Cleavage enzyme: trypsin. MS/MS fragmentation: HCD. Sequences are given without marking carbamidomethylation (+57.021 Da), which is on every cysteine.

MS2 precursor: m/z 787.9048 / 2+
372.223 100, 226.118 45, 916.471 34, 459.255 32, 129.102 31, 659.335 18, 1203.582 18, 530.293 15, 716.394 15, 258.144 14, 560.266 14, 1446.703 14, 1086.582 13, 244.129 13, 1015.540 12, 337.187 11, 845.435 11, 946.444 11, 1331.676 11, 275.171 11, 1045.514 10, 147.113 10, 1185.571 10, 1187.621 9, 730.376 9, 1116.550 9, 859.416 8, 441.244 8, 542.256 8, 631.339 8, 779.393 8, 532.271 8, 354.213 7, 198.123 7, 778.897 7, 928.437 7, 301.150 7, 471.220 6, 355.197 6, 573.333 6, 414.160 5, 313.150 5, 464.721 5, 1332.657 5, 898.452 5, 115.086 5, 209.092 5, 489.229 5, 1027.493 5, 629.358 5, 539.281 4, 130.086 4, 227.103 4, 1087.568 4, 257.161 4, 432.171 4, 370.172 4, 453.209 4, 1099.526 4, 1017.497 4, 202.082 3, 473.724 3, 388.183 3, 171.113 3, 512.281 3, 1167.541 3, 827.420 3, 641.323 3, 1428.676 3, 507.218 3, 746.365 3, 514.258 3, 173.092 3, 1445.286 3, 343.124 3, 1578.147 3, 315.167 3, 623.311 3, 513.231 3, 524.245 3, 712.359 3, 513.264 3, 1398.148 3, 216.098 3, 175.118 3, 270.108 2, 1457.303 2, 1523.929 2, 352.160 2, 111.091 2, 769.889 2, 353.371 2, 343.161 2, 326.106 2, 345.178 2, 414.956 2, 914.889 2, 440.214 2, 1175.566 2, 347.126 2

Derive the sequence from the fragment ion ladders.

Precursor neutral mass is 1573.795 Da (m/z 787.9048, charge state 2+).

y series, read from the C-terminus, starting from water plus a proton (19.018):
y1 147.113: +128.095 = K
y2 275.171: +128.058 = Q
y3 372.223: +97.052 = P
y4 459.255: +87.032 = S
y5 530.293: +71.038 = A
y6 629.358: +99.065 = V
y7 716.394: +87.036 = S
y8 845.435: +129.041 = E
y9 916.471: +71.036 = A
y10 1015.540: +99.069 = V
y11 1086.582: +71.042 = A
y12 1187.621: +101.039 = T
y14 1331.676: +144.055 = a gap, perhaps G + S
y15 1446.703: +115.027 = a mass that would fit D
From the last y ion to the intact peptide (MH+): 128.10 = K

b ions: N-terminus first, starting mass one proton (1.007):
b2 244.129: +243.122 = a gap, perhaps D + K, or R + S
b3 301.150: +57.021 = G
b4 388.183: +87.033 = S
b5 489.229: +101.046 = T
b6 560.266: +71.037 = A
b7 659.335: +99.069 = V
b8 730.376: +71.041 = A
b9 859.416: +129.040 = E
b10 946.444: +87.028 = S
b11 1045.514: +99.070 = V
b12 1116.550: +71.036 = A
b13 1203.582: +87.032 = S
Step from the final b ion to the whole peptide (MH+ - H2O): 353.21 = a gap, not read here

These steps get as far as K<115.027>GSTAVAESVASPQK, leaving the gaps open.

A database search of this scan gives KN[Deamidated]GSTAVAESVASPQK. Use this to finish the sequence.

115.027: N[Deamidated], 115.027 by calculation
Calculated mass 1573.795 Da; observed 1573.795 Da.

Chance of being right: 0.99
Assigned peaks:
y(1)-H2O: 129.102
y(1)-NH3: 130.086
y(1): 147.113
int. AV: 171.113
int. TA: 173.092
b(2)-H2O: 226.118
b(2)-NH3: 227.103
b(2): 244.129
y(2)-H2O: 257.161
y(2)-NH3: 258.144
y(2): 275.171
b(3): 301.150
int. SPQ: 313.150
int. SVAS: 345.178
y(3)-H2O: 354.213
y(3)-NH3: 355.197
b(4)-H2O: 370.172
y(3): 372.223
b(4): 388.183
y(4)-H2O: 441.244
y(4): 459.255
b(10)-H2O^2: 464.721
b(5)-H2O: 471.220
b(10)^2: 473.724
b(5): 489.229
y(5)-H2O: 512.281
y(5)-NH3: 513.264
b(11)-H2O^2: 514.258
y(5): 530.293
a(6): 532.271
b(6)-H2O: 542.256
b(6): 560.266
y(6): 629.358
a(7): 631.339
b(7)-H2O: 641.323
b(7): 659.335
b(8)-H2O: 712.359
y(7): 716.394
b(8): 730.376
prec-H2O^2: 778.897
prec-NH3^2: 779.393
y(8)-H2O: 827.420
y(8): 845.435
b(9): 859.416
y(9): 916.471
b(10)-H2O: 928.437
b(10): 946.444
y(10): 1015.540
b(11): 1045.514
y(11): 1086.582
b(12)-NH3: 1099.526
b(12): 1116.550
b(13)-H2O: 1185.571
y(12): 1187.621
b(13): 1203.582
y(14): 1331.676
y(15): 1446.703